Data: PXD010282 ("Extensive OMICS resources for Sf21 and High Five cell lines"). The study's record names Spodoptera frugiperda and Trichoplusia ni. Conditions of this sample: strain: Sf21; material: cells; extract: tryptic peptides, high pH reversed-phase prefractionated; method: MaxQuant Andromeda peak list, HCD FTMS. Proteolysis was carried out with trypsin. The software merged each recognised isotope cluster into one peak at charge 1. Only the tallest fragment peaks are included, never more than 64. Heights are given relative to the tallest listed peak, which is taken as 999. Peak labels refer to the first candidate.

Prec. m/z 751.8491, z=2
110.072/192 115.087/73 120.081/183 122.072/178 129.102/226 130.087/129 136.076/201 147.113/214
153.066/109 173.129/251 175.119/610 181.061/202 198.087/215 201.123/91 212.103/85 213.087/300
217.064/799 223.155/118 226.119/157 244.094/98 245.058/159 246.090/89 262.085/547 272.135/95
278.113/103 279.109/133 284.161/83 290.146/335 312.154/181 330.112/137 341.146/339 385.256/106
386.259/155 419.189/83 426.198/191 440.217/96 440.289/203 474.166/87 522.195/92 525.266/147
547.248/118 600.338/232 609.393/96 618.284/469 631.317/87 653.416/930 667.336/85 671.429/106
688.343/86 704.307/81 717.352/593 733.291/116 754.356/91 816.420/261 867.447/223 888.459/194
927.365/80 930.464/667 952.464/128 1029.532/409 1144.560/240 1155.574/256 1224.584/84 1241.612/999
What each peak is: 175.119 -> y1+ +R, 290.146 -> y2+ +N[Deamidated], 419.189 -> y3+ +E, 547.248 -> y4+ +Q, 618.284 -> y5+ +A, 717.352 -> y6+ +V, 816.420 -> y7+ +V, 930.464 -> y8+ +N, 1029.532 -> y9+ +V, 1144.560 -> y10+ +D, 1241.612 -> y11+ +P, 262.085 -> b2+ +M[Oxidation]N, 474.166 -> b4+ +PD, 272.135 -> y2-H2O+, 1224.584 -> y11-NH3+, 198.087 -> b2-CH4SO+, 245.058 -> b2-NH3+, 312.154 -> internal PDV, 426.198 -> internal NPDV, 525.266 -> internal PDVNV
ID: M[Oxidation]NPDVNVVAQEN[Deamidated]R
Probability: 99%
Calculated monoisotopic mass: 1501.6831 Da
Precursor error: +0.4 ppm
Bonds covered: 11 of 12
Precursor neutral mass: 1501.684 Da